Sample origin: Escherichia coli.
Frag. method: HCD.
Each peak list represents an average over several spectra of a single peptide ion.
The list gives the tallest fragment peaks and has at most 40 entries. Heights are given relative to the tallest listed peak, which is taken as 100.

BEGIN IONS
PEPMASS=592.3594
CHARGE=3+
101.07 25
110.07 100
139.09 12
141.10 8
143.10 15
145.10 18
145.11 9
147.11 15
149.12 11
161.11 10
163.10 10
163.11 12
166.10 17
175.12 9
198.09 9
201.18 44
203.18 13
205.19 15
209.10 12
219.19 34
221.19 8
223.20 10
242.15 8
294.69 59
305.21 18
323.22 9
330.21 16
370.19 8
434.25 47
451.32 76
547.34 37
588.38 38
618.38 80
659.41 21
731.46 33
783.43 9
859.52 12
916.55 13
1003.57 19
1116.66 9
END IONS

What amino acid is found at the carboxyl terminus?
Lysine [K].

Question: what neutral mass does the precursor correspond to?
A neutral mass of 1774.056 Da follows from (m/z − 1.00728) × 3.

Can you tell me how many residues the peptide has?
11 residues.

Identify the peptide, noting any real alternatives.
(itraq8)-ELALQSGLAHK(itraq8) (prob. 0.99)

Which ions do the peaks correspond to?
451.32 [y1 +K(itraq8)], 588.38 [y2 +H], 294.69 [y2(2+)], 659.41 [y3 +A], 330.21 [y3(2+)], 916.55 [y6 +SGL], 434.25 [b1 +(itraq8)-E], 547.34 [b2 +L], 618.38 [b3 +A], 731.46 [b4 +L], 859.52 [b5 +Q], 1003.57 [b7 +SG], 1116.66 [b8 +L], 209.10 [int. AH], 242.15 [int. LQ], 101.07 [Imm-Q], 110.07 [Imm-H], 305.21 [intact tag]

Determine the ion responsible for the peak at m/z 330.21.
The peak at m/z 330.21 is y3(2+): the last 3 residues (AHK), charge 2+.

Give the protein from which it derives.
Pyruvate kinase I (pykF, P0AD61), residues 435 to 445.

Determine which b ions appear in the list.
b1, b2, b3, b4, b5, b7 and b8.

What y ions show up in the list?
y1, y2, y3 and y6.